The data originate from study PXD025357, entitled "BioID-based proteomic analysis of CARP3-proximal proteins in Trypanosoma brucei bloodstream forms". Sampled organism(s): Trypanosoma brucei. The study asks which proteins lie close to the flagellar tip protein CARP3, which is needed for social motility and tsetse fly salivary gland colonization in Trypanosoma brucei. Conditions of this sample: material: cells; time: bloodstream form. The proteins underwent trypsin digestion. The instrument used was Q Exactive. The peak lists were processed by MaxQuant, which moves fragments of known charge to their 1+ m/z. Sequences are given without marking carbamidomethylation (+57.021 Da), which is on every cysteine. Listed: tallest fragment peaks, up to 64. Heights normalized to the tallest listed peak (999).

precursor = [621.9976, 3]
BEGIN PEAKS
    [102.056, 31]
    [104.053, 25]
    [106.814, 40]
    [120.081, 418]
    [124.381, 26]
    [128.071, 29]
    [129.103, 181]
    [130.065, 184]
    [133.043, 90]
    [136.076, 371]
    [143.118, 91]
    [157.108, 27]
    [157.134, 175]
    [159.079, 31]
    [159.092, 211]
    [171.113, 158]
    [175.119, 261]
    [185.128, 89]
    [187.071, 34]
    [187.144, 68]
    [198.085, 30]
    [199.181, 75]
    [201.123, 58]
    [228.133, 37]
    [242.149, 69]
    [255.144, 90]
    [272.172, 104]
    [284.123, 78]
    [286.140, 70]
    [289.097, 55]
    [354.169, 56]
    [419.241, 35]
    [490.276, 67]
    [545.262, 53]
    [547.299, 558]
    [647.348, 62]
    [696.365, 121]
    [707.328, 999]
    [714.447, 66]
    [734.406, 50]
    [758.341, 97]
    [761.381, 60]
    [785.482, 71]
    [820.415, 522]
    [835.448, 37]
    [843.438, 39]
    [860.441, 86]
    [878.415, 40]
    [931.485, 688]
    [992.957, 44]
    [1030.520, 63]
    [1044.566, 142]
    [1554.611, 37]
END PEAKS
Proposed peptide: VAFDKADIAILCGAFPR (confidence 99%)
Monoisotopic mass: 1862.9713 Da | Precursor mass error: -0.2 ppm | Matched intensity: 66% | Bond coverage: 10 of 16 | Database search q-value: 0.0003 | Protein's organism: Trypanosoma brucei | Neutral mass: 1862.971 Da | Order not shown by the fragments: V1-A2, F3-I8
Peak assignments:
120.081  F immonium
133.043  C(cam) immonium
143.118  a2
157.108  y1-H2O
157.134  int(IA-CO)
171.113  b2
175.119  y1
185.128  int(IA)
187.071  int(AD)
255.144  y2-NH3
272.172  y2
289.097  int(CGA)
354.169  y6 2+
419.241  y3
490.276  y4
547.299  y5
707.328  y6
820.415  y7
843.438  b8-NH3
860.441  b8
931.485  b9
1044.566  b10